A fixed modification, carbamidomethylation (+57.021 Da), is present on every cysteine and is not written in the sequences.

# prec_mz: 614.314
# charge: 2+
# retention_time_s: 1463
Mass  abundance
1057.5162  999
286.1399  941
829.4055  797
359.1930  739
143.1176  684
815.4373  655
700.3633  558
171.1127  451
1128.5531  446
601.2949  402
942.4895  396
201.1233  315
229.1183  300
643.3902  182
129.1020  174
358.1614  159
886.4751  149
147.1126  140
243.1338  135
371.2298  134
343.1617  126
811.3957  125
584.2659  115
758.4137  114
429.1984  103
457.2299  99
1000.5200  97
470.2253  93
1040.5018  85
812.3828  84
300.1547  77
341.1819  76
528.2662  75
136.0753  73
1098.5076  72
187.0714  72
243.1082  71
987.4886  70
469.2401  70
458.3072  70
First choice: VADLEVNQPDK [99%]
Share of listed intensity explained: 84%
Backbone bonds with an ion: 8 of 10
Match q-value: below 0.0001
Measured neutral mass: 1226.613 Da
Stretches of unproven order: N7-Q8, P9-D10
Fragment annotation: y9 (1057.5162), b3 (286.1399), y7 (829.4055), y3 (359.1930), a2 (143.1176), y6 (700.3633), b2 (171.1127), y10 (1128.5531), y5 (601.2949), y8 (942.4895), internal DL-CO (201.1233), internal DL (229.1183), y1-H2O (129.1020), internal DLE (358.1614), y1 (147.1126), internal LE (243.1338), internal EVN (343.1617), y7-H2O (811.3957), y5-NH3 (584.2659), internal ADLE (429.1984), internal DLEV (457.2299), y4-NH3 (470.2253), y7-NH3 (812.3828), internal ADL (300.1547), y3-H2O (341.1819), b5 (528.2662), internal AD (187.0714), internal NQ (243.1082), y4-H2O (469.2401)

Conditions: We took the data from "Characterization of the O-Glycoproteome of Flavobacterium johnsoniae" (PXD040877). This sample is of Flavobacterium johnsoniae UW101 origin. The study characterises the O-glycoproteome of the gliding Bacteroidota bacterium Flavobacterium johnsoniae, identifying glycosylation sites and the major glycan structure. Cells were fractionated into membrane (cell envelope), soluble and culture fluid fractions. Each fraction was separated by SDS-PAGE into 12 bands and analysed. Sample conditions: strain: UW101; extract: SDS-PAGE gel bands, trypsin digest. Protease: trypsin. The instrument was Orbitrap Fusion Lumos.